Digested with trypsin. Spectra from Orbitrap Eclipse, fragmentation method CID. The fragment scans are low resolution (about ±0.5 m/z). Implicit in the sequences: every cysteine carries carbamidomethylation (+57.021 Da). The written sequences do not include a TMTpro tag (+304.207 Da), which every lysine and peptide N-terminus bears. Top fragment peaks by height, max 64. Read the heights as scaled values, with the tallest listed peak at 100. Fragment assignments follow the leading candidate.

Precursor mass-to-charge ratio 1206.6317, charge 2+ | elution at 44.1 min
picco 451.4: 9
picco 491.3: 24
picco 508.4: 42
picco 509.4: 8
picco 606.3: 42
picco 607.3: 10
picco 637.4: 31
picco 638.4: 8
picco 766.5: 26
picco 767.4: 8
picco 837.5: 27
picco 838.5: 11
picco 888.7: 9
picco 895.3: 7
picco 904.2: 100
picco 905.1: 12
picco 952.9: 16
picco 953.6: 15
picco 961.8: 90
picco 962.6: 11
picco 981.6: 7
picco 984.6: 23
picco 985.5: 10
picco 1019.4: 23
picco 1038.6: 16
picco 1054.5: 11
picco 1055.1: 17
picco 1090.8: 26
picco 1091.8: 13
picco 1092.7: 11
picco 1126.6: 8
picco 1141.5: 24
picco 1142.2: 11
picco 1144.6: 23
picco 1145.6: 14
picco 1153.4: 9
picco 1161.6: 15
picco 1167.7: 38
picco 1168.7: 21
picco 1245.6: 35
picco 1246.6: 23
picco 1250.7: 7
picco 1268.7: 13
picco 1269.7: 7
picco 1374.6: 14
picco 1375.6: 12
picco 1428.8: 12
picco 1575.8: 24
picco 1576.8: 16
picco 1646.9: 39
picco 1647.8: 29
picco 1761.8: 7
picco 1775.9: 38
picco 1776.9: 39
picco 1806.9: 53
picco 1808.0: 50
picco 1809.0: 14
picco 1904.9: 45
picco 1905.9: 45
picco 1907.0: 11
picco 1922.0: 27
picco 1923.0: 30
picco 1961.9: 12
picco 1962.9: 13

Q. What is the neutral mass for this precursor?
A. With 1.00728 as the proton mass, (m/z − 1.00728) × 2 = 2411.249 Da.

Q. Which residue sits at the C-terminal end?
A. K, lysine.

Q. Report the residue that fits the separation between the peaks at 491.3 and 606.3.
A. Subtraction gives 115.0, which matches the residue mass of aspartate (D) (115.0).

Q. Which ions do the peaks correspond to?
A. 451.4 (y1 +K), 508.4 (y2 +G), 637.4 (y3 +E), 766.5 (y4 +E), 837.5 (y5 +A), 984.6 (y6 +F), 1144.6 (y7 +C), 1245.6 (y8 +T), 1374.6 (y9 +E), 1806.9 (y10 +K), 904.2 (y10++), 1922.0 (y11 +D), 961.8 (y11++), 1019.4 (y12++ +D), 491.3 (b2 +AD), 606.3 (b3 +D), 1038.6 (b4 +K), 1167.7 (b5 +E), 1268.7 (b6 +T), 1428.8 (b7 +C), 1575.8 (b8 +F), 1646.9 (b9 +A), 1775.9 (b10 +E), 888.7 (b10++), 1904.9 (b11 +E), 1961.9 (b12 +G), 981.6 (b12++), 1126.6 (y7-H2O), 895.3 (y10-H2O++), 1250.7 (b6-H2O), 509.4 (y2 isotope), 607.3 (b3 isotope), 638.4 (y3 isotope), 767.4 (y4 isotope), 838.5 (y5 isotope), 985.5 (y6 isotope), 1145.6 (y7 isotope), 1168.7 (b5 isotope), 1246.6 (y8 isotope), 1269.7 (b6 isotope), 1375.6 (y9 isotope), 1576.8 (b8 isotope), 1647.8 (b9 isotope), 1776.9 (b10 isotope), 1808.0 (y10 isotope), 1905.9 (b11 isotope), 1923.0 (y11 isotope), 1962.9 (b12 isotope)

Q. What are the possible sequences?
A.
1. ADDKETCFAEEGK (near certain, 99%)

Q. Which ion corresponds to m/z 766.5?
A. mz=766.5; ion=y4; description=the last 4 residues (EEGK), charge 1+